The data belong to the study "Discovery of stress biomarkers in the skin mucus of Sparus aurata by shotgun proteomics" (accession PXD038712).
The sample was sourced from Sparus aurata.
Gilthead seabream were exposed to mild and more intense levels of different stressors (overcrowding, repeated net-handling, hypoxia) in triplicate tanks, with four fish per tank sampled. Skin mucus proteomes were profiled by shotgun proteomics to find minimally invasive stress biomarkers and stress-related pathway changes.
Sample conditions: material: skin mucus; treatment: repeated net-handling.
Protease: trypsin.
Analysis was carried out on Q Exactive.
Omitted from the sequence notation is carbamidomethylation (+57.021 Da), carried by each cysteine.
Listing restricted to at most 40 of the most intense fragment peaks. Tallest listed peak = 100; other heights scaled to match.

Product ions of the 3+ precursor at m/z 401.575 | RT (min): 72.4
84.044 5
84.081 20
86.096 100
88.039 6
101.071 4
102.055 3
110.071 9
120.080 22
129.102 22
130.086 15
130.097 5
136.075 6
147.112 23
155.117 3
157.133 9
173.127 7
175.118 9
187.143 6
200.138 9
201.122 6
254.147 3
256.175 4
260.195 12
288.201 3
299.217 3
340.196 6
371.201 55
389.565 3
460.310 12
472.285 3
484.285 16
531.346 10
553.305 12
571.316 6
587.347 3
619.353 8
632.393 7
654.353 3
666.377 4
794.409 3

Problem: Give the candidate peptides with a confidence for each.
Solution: RVDLSTASLLK (almost certain, 99%)

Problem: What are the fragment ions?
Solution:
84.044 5 n/a
84.081 20 imm(K-NH3)
86.096 100 imm(L/I)
88.039 6 imm(D)
101.071 4 n/a
102.055 3 n/a
110.071 9 n/a
120.080 22 b2-NH3²⁺
129.102 22 y1-H2O
130.086 15 y1-NH3
130.097 5 n/a
136.075 6 n/a
147.112 23 y1
155.117 3 n/a
157.133 9 n/a
173.127 7 internal-LS-CO
175.118 9 n/a
187.143 6 y3²⁺
200.138 9 n/a
201.122 6 internal-LS
254.147 3 n/a
256.175 4 b2
260.195 12 y2
288.201 3 n/a
299.217 3 n/a
340.196 6 n/a
371.201 55 b3
389.565 3 n/a
460.310 12 y4
472.285 3 n/a
484.285 16 b4
531.346 10 y5
553.305 12 b5-H2O
571.316 6 b5
587.347 3 n/a
619.353 8 n/a
632.393 7 y6
654.353 3 b6-H2O
666.377 4 n/a
794.409 3 n/a

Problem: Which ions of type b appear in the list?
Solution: b2, b3, b4 and b5.

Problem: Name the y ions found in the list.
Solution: y1, y2, y3, y4, y5 and y6.